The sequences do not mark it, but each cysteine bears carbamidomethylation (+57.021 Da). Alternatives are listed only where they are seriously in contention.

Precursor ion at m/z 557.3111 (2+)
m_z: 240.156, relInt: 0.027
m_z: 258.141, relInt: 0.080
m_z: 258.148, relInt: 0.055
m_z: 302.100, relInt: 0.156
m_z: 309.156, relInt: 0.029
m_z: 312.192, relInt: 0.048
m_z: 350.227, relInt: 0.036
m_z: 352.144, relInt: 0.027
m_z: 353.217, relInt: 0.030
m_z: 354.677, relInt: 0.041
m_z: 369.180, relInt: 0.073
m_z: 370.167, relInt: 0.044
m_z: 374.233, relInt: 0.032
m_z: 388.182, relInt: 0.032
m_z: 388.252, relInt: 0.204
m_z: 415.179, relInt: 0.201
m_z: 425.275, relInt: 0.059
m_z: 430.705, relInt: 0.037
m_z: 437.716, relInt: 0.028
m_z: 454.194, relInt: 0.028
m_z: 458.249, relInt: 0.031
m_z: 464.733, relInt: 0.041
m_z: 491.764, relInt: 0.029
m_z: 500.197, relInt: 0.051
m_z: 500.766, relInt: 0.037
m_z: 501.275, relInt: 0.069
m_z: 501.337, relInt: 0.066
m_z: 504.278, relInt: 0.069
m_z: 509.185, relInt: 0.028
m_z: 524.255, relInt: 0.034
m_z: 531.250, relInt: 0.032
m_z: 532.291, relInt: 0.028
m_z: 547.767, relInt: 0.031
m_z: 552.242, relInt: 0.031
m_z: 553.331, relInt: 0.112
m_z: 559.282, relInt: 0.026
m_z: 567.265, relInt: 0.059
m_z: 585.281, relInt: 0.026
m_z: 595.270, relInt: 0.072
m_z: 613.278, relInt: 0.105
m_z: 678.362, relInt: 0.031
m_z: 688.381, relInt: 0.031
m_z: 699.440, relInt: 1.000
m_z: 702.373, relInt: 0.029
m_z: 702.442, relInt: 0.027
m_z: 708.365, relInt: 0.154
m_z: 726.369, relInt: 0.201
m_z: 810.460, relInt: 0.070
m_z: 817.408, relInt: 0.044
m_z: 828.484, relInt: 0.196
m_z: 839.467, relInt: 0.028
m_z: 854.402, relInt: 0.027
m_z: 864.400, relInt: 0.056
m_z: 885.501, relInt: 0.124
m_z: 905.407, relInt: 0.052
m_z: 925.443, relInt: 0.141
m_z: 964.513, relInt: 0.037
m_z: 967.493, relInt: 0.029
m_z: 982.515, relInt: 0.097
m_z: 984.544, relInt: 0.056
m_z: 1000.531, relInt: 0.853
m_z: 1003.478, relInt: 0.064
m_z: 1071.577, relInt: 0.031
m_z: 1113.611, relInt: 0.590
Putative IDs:
  IN[Deamidated]GEPTLLQK	almost certain
Modified residues: deamidation on N2
Theoretical neutral mass: 1112.6077 Da
Precursor error: -0.1 ppm
Matched intensity: 73%
Protein: DNA-directed RNA polymerase subunit beta (rpoB, B8GZW7)
Organism: Caulobacter vibrioides
Order not shown by the fragments: P5-T6
Labelled peaks: y6 (699.440), y9 (1000.531), prec (1113.611), y3 (388.252), b4 (415.179), b7 (726.369), y7 (828.484), int N[Deamidated]GE (302.100), b7-H2O (708.365), y8 (885.501), int PTLLQ (553.331), b6 (613.278), y9-H2O (982.515), b6-H2O (595.270), y7-H2O (810.460), y4 (501.337), int PTLL (425.275), a3 (258.148), int PTL (312.192), y9^2 (500.766), y6^2 (350.227), y9-H2O^2 (491.764), b9 (967.493), b8 (839.467)

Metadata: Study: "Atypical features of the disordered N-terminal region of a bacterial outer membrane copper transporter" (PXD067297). Sample origin: Caulobacter vibrioides NA1000. Experimental condition: strain: NA1000; medium: PYE. Protease used: trypsin. Mass spectrometer: timsTOF Pro.